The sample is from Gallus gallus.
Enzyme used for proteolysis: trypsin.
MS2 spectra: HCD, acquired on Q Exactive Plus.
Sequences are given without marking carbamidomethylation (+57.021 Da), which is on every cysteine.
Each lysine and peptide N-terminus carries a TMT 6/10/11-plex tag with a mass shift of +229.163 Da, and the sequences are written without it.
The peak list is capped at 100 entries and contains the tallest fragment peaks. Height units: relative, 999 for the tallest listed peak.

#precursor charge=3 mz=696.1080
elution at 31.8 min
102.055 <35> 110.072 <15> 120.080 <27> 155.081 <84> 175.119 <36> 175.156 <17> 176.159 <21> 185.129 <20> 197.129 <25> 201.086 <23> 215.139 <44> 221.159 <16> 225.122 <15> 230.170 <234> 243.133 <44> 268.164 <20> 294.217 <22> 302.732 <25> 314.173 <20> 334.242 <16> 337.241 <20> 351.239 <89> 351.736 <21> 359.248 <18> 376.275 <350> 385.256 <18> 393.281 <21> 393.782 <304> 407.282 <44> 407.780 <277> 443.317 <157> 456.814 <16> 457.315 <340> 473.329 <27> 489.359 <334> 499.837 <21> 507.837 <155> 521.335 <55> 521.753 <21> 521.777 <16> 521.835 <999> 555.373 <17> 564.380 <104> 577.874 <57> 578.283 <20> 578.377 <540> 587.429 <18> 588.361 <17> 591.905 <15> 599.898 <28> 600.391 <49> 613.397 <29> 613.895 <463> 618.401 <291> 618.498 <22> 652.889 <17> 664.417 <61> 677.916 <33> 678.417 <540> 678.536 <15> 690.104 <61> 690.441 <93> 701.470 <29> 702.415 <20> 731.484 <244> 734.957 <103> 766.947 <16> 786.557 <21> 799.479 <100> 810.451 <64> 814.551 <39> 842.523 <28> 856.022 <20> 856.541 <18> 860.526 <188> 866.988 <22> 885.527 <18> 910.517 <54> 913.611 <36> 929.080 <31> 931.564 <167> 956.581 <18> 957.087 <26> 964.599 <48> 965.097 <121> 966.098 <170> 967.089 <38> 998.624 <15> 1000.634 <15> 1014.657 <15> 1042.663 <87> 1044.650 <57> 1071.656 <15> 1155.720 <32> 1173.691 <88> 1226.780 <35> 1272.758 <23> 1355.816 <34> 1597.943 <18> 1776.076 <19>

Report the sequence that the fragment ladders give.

With a charge of 3+, the precursor at m/z 696.1080 amounts to 2085.302 Da as a neutral molecule.

Series: y; read from: C-terminus; start: water plus a proton (19.018):
y1 376.275: +357.257 = K(+229.16)
y2 489.359: +113.084 = L/I
y3 618.401: +129.042 = E
y4 731.484: +113.083 = L/I
y5 860.526: +129.042 = E
y6 931.564: +71.038 = A
y7 1044.650: +113.086 = L/I
y8 1173.691: +129.041 = E
y9 1272.758: +99.067 = V
Between the last y ion and the whole peptide (MH+): 813.55 = a gap of unknown composition

Start at 1.007 (a proton) and follow the b series from the N-terminus:
b1 587.429: +586.422 = K(+229.16) with the terminal +229.16
b2 701.470: +114.041 = N
b3 814.551: +113.081 = L/I
b5 1042.663: +228.112 = perhaps D + L/I, or E + V, or M + P (order unknown)
b7 1226.780: +184.117 = perhaps A + L/I (order unknown)
b8 1355.816: +129.036 = E
b10 1597.943: +242.127 = perhaps E + L/I (order unknown)
The gap from the last b ion to the whole peptide (MH+, less water) is 470.36, which corresponds to perhaps K(+229.16) + L/I (order unknown)

Peptide match KNLVELAELELK; calc. mass 2085.302 Da. Telling L from I takes more than these masses.

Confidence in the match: secure, 99%
Fragment ions:
102.055  E immonium
185.129  internal-LA
201.086  internal-AE
215.139  internal-EL-CO
225.122  internal-EL-H2O
230.170  tag ion
243.133  internal-EL
294.217  b1++
314.173  internal-ELA
351.239  b2++
359.248  y1-NH3
376.275  y1
407.780  b3++
457.315  b4++
489.359  y2
521.835  b5++
578.377  b6++
587.429  b1
600.391  y3-H2O
613.895  b7++
618.401  y3
678.417  b8++
690.104  precursor-H2O+++
690.441  precursor-H2O+++ M+1
701.470  b2
731.484  y4
734.957  b9++
786.557  a3
799.479  b10++
814.551  b3
842.523  y5-H2O
856.022  b11++
860.526  y5
931.564  y6
1042.663  b5
1044.650  y7
1173.691  y8
1226.780  b7
1272.758  y9
1355.816  b8
1597.943  b10